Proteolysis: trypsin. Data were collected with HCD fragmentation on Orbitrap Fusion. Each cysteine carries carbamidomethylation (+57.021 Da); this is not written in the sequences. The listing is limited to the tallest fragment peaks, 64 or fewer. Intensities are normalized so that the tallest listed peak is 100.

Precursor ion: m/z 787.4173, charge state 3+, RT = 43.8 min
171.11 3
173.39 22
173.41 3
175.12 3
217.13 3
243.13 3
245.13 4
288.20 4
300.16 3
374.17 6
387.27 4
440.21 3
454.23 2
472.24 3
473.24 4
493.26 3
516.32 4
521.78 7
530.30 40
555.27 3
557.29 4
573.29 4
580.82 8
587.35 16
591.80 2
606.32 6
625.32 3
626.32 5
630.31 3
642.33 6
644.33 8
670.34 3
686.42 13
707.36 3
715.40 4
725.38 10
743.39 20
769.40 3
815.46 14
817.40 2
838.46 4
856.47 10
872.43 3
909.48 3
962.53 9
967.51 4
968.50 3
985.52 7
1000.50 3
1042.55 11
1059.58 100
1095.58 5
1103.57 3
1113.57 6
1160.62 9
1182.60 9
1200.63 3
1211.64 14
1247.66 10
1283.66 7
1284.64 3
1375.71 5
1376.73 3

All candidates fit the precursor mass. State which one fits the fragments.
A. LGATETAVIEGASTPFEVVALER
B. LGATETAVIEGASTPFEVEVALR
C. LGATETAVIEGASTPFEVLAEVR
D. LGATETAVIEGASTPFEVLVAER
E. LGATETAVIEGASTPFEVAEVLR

Result: E, LGATETAVIEGASTPFEVAEVLR. In terms of matched b and y ions, the counts are 22 for A, 23 for B, 22 for C, 22 for D and 25 for E.

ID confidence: 99%
Peak identities: 1059.58 y9, 530.30 y9++, 743.39 b8, 587.35 y5, 815.46 y7, 686.42 y6, 1042.55 b11, 1247.66 y11, 725.38 b8-H2O, 856.47 b9, 962.53 y8, 1160.62 y10, 1182.60 b13-H2O, 580.82 y10++, 644.33 b7, 521.78 y9-NH3++, 1283.66 b14-H2O, 985.52 b10, 374.17 internal PFE, 1113.57 b12, 1375.71 y13, 626.32 b7-H2O, 1095.58 y21++, 473.24 internal PFEV, 288.20 y2, 387.27 y3, 838.46 b9-H2O, 573.29 b6, 967.51 b10-H2O, 516.32 y4, 245.13 internal PF, 715.40 a8, 1200.63 b13, 171.11 b2, 243.13 internal IE, 472.24 b5, 217.13 internal PF-CO, 175.12 y1, 555.27 b6-H2O, 300.16 internal IEG, 454.23 b5-H2O